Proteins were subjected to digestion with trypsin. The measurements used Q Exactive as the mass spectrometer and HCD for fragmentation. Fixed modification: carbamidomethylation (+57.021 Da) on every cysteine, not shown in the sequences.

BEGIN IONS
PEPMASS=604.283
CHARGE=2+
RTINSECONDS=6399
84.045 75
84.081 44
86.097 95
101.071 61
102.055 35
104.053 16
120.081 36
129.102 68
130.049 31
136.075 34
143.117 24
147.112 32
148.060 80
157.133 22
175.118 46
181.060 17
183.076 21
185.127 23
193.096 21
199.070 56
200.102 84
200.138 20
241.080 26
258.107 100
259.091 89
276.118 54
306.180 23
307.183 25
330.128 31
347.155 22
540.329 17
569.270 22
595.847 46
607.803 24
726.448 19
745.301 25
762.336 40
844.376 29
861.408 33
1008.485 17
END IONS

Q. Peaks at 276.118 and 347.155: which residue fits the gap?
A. The step is 71.037; alanine (A) has residue mass 71.037 and matches it.

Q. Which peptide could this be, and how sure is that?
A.
1. LAGNYDQVAQE | 0.99

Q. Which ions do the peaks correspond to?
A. E-H2O immonium = 84.045; L/I immonium = 86.097; Q immonium = 101.071; E immonium = 102.055; y1-H2O = 130.049; Y immonium = 136.075; y1 = 148.060; a2 = 157.133; b2 = 185.127; int. AQ = 200.102; y2-H2O = 258.107; y2-NH3 = 259.091; y2 = 276.118; y3-NH3 = 330.128; y3 = 347.155; b7 = 762.336; b8-NH3 = 844.376; b8 = 861.408

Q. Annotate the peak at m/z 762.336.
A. m/z 762.336 corresponds to b7, i.e. the first 7 residues (LAGNYDQ), charge 1+.

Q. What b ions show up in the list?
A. b2, b7 and b8.

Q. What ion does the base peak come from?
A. Peak at m/z 258.107, assigned y2-H2O: the last 2 residues (QE), charge 1+ after loss of water.

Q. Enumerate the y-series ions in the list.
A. y1, y2 and y3.